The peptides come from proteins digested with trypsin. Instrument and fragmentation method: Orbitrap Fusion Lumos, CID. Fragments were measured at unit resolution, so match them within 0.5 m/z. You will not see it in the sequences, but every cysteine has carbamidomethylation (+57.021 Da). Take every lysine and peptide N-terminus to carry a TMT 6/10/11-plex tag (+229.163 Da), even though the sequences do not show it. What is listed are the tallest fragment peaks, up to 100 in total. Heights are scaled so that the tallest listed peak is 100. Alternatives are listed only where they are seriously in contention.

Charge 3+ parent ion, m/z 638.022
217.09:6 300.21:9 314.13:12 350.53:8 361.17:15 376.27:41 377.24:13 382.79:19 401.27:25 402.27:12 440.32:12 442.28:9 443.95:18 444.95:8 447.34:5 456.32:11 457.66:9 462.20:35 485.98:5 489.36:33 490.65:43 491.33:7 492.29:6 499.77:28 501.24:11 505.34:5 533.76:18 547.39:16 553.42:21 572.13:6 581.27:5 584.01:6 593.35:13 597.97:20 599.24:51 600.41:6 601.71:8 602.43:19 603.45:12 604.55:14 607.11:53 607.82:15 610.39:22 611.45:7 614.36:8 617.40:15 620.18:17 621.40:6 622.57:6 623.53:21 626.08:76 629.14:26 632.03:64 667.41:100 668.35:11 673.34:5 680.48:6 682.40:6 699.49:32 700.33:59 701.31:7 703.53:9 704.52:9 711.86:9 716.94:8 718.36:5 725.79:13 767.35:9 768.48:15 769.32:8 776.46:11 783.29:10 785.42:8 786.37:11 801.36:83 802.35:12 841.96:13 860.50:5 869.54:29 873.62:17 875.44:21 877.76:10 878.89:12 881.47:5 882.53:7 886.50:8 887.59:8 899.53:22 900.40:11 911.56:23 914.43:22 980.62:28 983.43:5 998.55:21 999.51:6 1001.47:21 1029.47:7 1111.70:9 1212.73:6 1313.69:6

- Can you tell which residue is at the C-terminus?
  Arginine (R)

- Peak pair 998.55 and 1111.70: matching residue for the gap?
  The residue matching the gap of 113.15 is leucine or isoleucine (L/I), residue mass 113.08.

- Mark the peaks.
  * 361.17 = y3 +GER
* 462.20 = y4 +T
* 599.24 = y5 +H
* 700.33 = y6 +T
* 801.36 = y7 +T
* 401.27 = y7^2
* 914.43 = y8 +L
* 457.66 = y8^2
* 1001.47 = y9 +S
* 501.24 = y9^2
* 623.53 = y11^2 +PF
* 680.48 = y13^2 +GG
* 440.32 = b2 +PL
* 553.42 = b3 +L
* 610.39 = b4 +G
* 667.41 = b5 +G
* 911.56 = b7 +PF
* 998.55 = b8 +S
* 499.77 = b8^2
* 1111.70 = b9 +L
* 1212.73 = b10 +T
* 607.11 = b10^2
* 1313.69 = b11 +T
* 776.46 = b13^2 +HT
* 869.54 = b15^2 +GE
* 581.27 = y5-H2O
* 682.40 = y6-H2O
* 983.43 = y9-H2O
* 490.65 = b8-H2O^2
* 547.39 = b9-H2O^2
* 597.97 = b10-H2O^2
* 716.94 = b12-H2O^2
* 860.50 = b15-H2O^2
* 632.03 = prec-H2O^3
* 600.41 = y5 M+1
* 611.45 = b4 M+1
* 668.35 = b5 M+1
* 701.31 = y6 M+1
* 802.35 = y7 M+1
* 999.51 = b8 M+1

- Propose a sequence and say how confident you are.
  PLLGGPFSLTTHTGER
Reliability: secure, 99%

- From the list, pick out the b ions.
  b2, b3, b4, b5, b7, b8, b9, b10, b11, b13 and b15.

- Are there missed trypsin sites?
  No missed sites.

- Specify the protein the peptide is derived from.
  Protein SCO1 homolog, mitochondrial (SCO1, O75880), residues 134 to 149.

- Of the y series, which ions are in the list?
  y3, y4, y5, y6, y7, y8, y9, y11 and y13.